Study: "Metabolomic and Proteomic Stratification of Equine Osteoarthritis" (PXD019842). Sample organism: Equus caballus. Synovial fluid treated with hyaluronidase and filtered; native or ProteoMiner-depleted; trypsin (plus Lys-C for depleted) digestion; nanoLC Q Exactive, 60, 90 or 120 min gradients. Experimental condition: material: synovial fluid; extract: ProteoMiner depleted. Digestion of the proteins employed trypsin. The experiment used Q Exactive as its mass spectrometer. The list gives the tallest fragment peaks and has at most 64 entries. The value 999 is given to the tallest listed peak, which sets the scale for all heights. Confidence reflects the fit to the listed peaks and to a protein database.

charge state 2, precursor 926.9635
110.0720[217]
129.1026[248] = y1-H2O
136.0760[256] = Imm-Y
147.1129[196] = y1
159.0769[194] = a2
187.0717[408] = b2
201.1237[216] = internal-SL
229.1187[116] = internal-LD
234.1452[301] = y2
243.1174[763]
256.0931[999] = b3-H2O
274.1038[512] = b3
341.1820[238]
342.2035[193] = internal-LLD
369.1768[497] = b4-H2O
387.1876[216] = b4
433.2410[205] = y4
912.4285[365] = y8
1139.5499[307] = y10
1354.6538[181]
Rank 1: DASLLDVVQGYMQQASK (0.99)
Mods: none
Precursor error: +4.7 ppm
Bonds covered: 8 of 16
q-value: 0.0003
Precursor neutral mass: 1851.912 Da